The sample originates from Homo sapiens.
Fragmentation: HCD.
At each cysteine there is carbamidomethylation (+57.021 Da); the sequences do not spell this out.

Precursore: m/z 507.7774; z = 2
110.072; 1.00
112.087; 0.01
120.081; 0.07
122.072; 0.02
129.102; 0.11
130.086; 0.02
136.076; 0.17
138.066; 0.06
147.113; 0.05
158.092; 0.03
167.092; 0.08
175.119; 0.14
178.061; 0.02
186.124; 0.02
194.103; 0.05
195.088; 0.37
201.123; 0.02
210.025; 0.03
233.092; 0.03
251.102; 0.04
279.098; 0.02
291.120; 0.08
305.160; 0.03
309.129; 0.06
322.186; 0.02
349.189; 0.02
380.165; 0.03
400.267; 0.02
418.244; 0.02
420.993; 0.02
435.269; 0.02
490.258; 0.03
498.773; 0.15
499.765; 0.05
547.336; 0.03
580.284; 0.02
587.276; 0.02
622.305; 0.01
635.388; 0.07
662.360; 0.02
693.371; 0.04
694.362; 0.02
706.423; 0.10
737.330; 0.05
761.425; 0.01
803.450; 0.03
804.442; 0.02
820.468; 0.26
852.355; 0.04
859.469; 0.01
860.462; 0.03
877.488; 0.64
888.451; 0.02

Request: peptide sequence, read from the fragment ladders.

Converting the precursor at m/z 507.7774 (2+) to neutral mass gives 1013.540 Da.

y series, C-terminal end first, starting from the mass of water plus a proton (19.018):
y1 175.119: +156.101 = R
y2 322.186: +147.067 = F
y3 435.269: +113.083 = L/I
y5 635.388: +200.119 = tentatively L/I + S, or T + V, order unknown
y6 706.423: +71.035 = A
y7 820.468: +114.045 = N
y8 877.488: +57.020 = G
Between the last y ion and the whole peptide (MH+): 137.06 = H

b series, read from the N-terminus, beginning at a proton (1.007):
b2 195.088: +194.081 = tentatively G + H, order unknown
b3 309.129: +114.041 = N
b4 380.165: +71.036 = A
b6 580.284: +200.119 = tentatively L/I + S, or T + V, order unknown
b7 693.371: +113.087 = L/I
Going from the last b ion to the whole peptide (MH+ minus water): 303.17 = tentatively F + R, order unknown

These steps get as far as HGNA<gap 200.119>LFR, leaving the gaps open. Leu and Ile weigh the same, so both are written L.

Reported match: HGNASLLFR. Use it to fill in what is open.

The gap of 200.119 is SL, calculated 200.116.
The whole peptide comes to 1013.541 Da, against 1013.540 measured.

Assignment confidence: 99%
Peak labels: 110.072 is imm. H, 877.488 is y8, 195.088 is b2, 820.468 is y7, 498.773 is precursor-H2O^2+, 175.119 is y1, 706.423 is y6, 291.120 is b3-H2O, 167.092 is a2, 635.388 is y5, 120.081 is imm. F, 309.129 is b3, 693.371 is b7, 380.165 is b4, 305.160 is y2-NH3, 158.092 is y1-NH3, 860.462 is y8-NH3, 580.284 is b6, 322.186 is y2, 418.244 is y3-NH3, 201.123 is internal SL, 435.269 is y3, 112.087 is imm. R-NH3, 859.469 is y8-H2O